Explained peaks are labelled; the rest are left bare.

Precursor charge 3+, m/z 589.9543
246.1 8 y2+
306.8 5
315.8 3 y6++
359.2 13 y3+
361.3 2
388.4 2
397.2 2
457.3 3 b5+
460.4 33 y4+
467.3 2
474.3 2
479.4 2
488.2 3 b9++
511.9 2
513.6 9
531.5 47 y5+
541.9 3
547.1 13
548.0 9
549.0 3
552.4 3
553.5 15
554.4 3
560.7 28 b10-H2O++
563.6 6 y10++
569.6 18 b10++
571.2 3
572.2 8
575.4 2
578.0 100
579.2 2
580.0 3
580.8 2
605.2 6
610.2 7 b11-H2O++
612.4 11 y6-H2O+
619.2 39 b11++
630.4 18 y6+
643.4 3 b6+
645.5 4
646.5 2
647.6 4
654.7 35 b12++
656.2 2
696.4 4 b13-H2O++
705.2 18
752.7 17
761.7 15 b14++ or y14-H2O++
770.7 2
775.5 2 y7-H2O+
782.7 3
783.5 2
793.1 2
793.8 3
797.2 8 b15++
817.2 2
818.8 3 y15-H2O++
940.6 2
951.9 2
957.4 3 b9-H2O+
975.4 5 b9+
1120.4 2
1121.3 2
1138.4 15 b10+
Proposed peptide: LNGGDWC[Propionamide]GTYVATIAR (0.90)
Modifications: propionamide on C7
Elemental formula: C77H118N22O24S
Calculated mass: 1766.8410 Da
Error: +0.0 ppm
From protein: Uncharacterized protein (BN1708_006741, A0A0G4KN56)
Position in protein: 163-178
Precursor neutral mass: 1766.841 Da

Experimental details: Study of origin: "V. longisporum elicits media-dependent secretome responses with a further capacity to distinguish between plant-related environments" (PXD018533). The sample was taken from Verticillium longisporum. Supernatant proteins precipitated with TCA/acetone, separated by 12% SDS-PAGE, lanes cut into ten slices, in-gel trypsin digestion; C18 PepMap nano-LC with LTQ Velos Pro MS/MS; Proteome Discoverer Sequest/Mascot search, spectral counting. Conditions of this sample: strain: Vl43; material: culture supernatant (exoproteome); medium: simulated xylem medium; time: 4 days in test medium after 4 days pre-culture. Digestion enzyme: trypsin. Instrument = LTQ Orbitrap Velos; fragmentation = CID. Fragment tolerance: 0.5 m/z.